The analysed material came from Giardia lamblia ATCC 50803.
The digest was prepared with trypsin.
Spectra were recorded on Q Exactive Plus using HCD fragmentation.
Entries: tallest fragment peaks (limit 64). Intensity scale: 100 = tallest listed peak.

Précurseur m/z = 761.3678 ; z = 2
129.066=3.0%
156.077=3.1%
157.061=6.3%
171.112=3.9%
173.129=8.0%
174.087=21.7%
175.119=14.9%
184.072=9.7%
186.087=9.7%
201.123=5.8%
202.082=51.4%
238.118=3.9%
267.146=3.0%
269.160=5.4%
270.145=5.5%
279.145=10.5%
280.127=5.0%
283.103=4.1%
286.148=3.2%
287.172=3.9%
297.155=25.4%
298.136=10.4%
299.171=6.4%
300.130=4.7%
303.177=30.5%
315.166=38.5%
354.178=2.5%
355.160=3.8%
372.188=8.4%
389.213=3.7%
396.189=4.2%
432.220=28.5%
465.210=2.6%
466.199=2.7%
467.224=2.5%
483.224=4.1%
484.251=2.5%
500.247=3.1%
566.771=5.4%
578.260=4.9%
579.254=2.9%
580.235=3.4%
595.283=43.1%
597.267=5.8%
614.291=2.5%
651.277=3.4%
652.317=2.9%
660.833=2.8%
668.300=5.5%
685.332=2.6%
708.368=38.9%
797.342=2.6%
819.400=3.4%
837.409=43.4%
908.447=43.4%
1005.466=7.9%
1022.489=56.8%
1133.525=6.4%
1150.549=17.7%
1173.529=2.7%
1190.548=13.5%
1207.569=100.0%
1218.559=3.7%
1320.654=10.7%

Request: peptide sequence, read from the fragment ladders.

Given a precursor m/z of 761.3678 and a charge of 2+, the neutral mass equals 1520.721 Da.

y ladder (C-terminus first), start = water + proton (19.018):
y1 175.119: +156.101 = R
y2 303.177: +128.058 = Q
y3 432.220: +129.043 = E
y4 595.283: +163.063 = Y
y5 708.368: +113.085 = L/I
y6 837.409: +129.041 = E
y7 908.447: +71.038 = A
y8 1022.489: +114.042 = N
y9 1150.549: +128.060 = Q
y10 1207.569: +57.020 = G
y11 1320.654: +113.085 = L/I
Subtracting the last y ion from MH+: 201.07 = a gap that may be N + S (this step gives no order)

b-ion ladder, read starting at the N-terminus, from a single proton (1.007):
b2 202.082: +201.075 = a gap that may be N + S (this step gives no order)
b3 315.166: +113.084 = L/I
b4 372.188: +57.022 = G
b5 500.247: +128.059 = Q
b6 614.291: +114.044 = N
b7 685.332: +71.041 = A

Combined: [gap 201.075]LGQNAELYEQR. These steps give only the mass of each gap. Leu and Ile weigh the same, so both are written L.

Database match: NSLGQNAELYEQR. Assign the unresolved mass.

NS weighs 201.075, for the gap of 201.075.
Calculated mass 1520.722 Da; observed 1520.721 Da.

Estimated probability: 99%
Labelled peaks:
y10	1207.569
y8	1022.489
b2	202.082
y7	908.447
y6	837.409
y4	595.283
y5	708.368
b3	315.166
y2	303.177
y3	432.220
b3-H2O	297.155
a2	174.087
y9	1150.549
y1	175.119
y10-NH3	1190.548
y11	1320.654
b3-NH3	298.136
b2-H2O	184.072
internal GQ	186.087
b4	372.188
internal SL-CO	173.129
y8-NH3	1005.466
internal LGQ	299.171
y9-NH3	1133.525
b6-NH3	597.267
internal SL	201.123
b7-NH3	668.300
y9-H2O++	566.771
y4-NH3	578.260
internal GQN	300.130
b5-NH3	483.224
a3	287.172
internal LG	171.112
b4-NH3	355.160
y6-H2O	819.400
y2-NH3	286.148
b5	500.247
y11-NH3++	652.317
y11++	660.833
b7	685.332
b8-NH3	797.342
b4-H2O	354.178
b6	614.291